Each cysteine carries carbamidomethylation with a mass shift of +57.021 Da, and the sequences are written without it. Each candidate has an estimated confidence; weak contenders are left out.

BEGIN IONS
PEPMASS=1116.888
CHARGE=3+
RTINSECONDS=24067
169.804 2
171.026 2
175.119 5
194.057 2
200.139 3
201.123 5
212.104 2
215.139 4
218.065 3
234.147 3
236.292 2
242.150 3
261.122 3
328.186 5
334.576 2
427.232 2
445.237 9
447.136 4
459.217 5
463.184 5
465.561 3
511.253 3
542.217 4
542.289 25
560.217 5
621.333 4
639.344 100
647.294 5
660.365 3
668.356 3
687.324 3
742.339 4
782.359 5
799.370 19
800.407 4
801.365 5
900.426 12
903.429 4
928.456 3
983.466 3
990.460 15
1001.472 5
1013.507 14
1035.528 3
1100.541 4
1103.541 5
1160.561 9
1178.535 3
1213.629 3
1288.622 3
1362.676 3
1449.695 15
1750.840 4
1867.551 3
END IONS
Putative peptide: ITDDDIQSLVLDISGTNVSTTFLTCPPPNSK [high, 99%]
Elemental formula: C144H234N36O53S; Intensity explained: 72%; Bond coverage: 16 of 30; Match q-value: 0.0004; Protein: CFA20 domain-containing protein (TRIADDRAFT_23937, B3RVF7)
Annotation: 639.344 y6 | 542.289 y5 | 799.370 y7 | 1449.695 y13 | 1013.507 y9 | 900.426 y8 | 445.237 y4 | 1160.561 y10 | 1001.472 b9 | 560.217 b5 | 328.186 internal VLD | 201.123 internal SL | 782.359 y7-NH3 | 801.365 b7 | 215.139 b2 | 447.136 internal TDDD | 542.217 b5-H2O | 1100.541 b10 | 621.333 y6-H2O | 983.466 b9-H2O | 242.150 internal IQ | 1213.629 b11 | 1362.676 y12 | 234.147 y2 | 212.104 internal PN | 427.232 y4-H2O

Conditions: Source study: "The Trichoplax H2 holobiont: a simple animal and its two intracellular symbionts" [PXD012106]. Organism of origin: Trichoplax sp. H2. Conditions of this sample: material: whole animals. For digestion, trypsin was used. Mass spectrometer: Q Exactive. Fragmentation method: HCD.